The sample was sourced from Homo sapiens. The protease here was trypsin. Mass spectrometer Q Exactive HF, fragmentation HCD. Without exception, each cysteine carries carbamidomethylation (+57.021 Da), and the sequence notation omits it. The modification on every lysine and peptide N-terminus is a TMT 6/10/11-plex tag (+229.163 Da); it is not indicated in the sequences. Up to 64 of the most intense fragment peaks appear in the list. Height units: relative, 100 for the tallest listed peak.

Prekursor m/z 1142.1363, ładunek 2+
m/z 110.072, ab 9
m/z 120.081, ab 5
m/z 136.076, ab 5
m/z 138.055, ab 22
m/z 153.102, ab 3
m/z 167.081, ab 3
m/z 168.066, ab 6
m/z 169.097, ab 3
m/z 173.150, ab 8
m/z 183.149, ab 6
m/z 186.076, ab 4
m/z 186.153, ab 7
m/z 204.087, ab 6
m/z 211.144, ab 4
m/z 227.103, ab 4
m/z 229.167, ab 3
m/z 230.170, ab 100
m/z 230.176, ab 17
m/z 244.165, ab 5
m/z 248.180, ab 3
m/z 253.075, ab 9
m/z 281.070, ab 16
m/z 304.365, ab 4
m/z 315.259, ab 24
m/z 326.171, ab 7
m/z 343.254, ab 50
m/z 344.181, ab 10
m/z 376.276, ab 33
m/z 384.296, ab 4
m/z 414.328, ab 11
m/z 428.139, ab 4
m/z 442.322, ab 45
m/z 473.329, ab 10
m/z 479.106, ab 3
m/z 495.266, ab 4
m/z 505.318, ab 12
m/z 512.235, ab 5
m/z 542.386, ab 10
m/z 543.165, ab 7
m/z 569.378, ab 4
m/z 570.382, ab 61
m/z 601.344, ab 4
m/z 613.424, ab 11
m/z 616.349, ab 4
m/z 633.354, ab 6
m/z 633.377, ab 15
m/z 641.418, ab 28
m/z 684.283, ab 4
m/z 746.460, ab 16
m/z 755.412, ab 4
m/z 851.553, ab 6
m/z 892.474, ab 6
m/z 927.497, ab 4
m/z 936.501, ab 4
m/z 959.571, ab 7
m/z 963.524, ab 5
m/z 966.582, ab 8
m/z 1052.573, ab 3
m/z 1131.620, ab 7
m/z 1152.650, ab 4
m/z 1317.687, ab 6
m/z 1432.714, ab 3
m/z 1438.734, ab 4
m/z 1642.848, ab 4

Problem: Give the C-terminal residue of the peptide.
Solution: Lysine (K)

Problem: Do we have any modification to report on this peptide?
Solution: No, none.

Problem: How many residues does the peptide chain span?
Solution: Number of residues: 17.

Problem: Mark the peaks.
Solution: y1+ 376.276 | y2+ 505.318 | y3+ 633.377 | y4+ 746.460 | y6+ 959.571 | y8+ 1131.620 | y10+ 1317.687 | y11+ 1432.714 | y13+ 1642.848 | b1+ 343.254 | b2+ 442.322 | b3+ 570.382 | b4+ 641.418 | b6+ 851.553 | b7+ 966.582 | b9+ 1152.650 | b12+ 1438.734 | y3-NH3+ 616.349 | a1+ 315.259 | a2+ 414.328 | a3+ 542.386 | a4+ 613.424 | int(AP) 169.097 | int(PL-CO) 183.149 | int(PL) 211.144 | int(PLD) 326.171 | int(PLDAD) 512.235 | cleaved tag 230.170

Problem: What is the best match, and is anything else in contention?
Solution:
1. LVQAPLDADGDNVLQEK	near certain

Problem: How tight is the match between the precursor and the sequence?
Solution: The calculated m/z is 1142.1335, so the error is +2.5 ppm.